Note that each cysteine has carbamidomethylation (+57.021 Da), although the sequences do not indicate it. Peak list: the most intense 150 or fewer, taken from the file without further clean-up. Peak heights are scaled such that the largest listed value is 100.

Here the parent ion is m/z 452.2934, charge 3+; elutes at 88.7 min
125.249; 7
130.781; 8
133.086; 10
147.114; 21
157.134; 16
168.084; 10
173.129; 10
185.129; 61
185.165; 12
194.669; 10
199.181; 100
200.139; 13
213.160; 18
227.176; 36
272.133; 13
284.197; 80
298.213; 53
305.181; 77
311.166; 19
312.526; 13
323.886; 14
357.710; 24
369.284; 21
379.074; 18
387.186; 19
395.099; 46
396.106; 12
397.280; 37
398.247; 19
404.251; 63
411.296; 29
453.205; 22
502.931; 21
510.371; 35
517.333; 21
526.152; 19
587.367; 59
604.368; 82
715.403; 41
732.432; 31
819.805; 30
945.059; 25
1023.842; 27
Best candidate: LIALVIQSIVSAK (prob. 0.99)
Modified residues: none
Elemental formula: C63H115N15O17
Calculated monoisotopic mass: 1353.8595 Da
Error: -0.9 ppm
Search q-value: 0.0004
Protein: Uncharacterized protein (PF3D7_1105800, Q8IIU5)
Location: 196-208
Neutral mass: 1353.858 Da
Fragment matches:
  199.18 a2
  604.37 y6
  284.20 internal ALV
  305.18 y3
  404.25 y4
  185.13 internal IA
  298.21 b3
  715.40 y7-NH3
  397.28 internal IALV
  227.18 b2
  510.37 b5
  732.43 y7
  411.30 b4
  357.71 y7-H2O^2+
  147.11 y1
  517.33 y5
  213.16 internal LV
  157.13 internal IA-CO
  200.14 y2-H2O
  185.17 internal LV-CO

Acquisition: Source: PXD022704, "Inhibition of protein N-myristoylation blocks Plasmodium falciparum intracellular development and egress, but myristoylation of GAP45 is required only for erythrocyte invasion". The specimen is from Plasmodium falciparum 3D7. Saponin-lysed parasites; YnMyr-labelled proteins clicked to AzTB biotin, neutravidin-enriched, reduced, alkylated, on-bead trypsin digested, StageTip desalted; nanoLC C18 50 cm, Q Exactive DDA HCD, label-free quantification. Conditions of this sample: strain: 3D7; material: schizont-stage parasites (saponin-lysed infected erythrocytes); treatment: vehicle (DMSO); time: 11 hours labelling, 34 to 45 hours post-invasion; medium: RPMI 1640 with Albumax II; extract: YnMyr-labelled proteins, neutravidin enriched. The proteins had been digested by trypsin. Acquired on Q Exactive.